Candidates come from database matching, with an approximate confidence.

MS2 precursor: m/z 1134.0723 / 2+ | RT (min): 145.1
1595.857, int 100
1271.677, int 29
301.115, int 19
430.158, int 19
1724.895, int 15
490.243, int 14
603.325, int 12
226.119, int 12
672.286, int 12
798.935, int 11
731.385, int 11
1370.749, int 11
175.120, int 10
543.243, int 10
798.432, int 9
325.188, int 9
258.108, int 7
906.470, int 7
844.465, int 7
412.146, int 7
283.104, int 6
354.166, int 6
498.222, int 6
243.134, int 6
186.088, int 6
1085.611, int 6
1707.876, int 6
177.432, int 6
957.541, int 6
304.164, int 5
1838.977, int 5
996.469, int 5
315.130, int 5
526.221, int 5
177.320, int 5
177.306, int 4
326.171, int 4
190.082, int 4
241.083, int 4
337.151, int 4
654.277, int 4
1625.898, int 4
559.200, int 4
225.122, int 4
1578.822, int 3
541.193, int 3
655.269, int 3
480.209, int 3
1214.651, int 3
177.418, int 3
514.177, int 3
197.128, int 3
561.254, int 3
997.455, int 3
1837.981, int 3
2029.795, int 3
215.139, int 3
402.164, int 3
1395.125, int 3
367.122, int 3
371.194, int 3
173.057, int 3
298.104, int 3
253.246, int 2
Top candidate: DGQELEPQVGEQLLQLWER
Confidence: firm
Modified residues: none | Bonds covered: 16 of 18 | Protein match: 3'-5' RNA helicase YTHDC2 (Ythdc2, B2RR83)
Peaks accounted for:
173.057  b2
175.120  y1
186.088  internal GQ
215.139  internal EL-CO
225.122  internal EL-H2O
226.119  internal PQ
243.134  internal EL
258.108  internal QE
283.104  b3-H2O
301.115  b3
304.164  y2
315.130  internal GQE
325.188  internal PQV
371.194  internal QEL
402.164  a4
412.146  b4-H2O
430.158  b4
490.243  y3
526.221  b5-NH3
543.243  b5
603.325  y4
654.277  b6-H2O
655.269  b6-NH3
672.286  b6
731.385  y5
798.432  y13^2+
798.935  y13^2+ iso1
844.465  y6
957.541  y7
996.469  b9
1085.611  y8
1214.651  y9
1271.677  y10
1370.749  y11
1578.822  y13-NH3
1595.857  y13
1707.876  y14-NH3
1724.895  y14
1837.981  y15
1838.977  y15 iso1

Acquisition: Sample organism: Mus musculus. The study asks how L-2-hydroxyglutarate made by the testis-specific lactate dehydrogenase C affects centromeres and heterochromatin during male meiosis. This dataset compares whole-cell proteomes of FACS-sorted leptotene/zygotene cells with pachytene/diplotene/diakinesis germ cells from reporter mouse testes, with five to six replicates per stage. Digest: trypsin. The instrument was Q Exactive Plus, and the fragmentation method was HCD.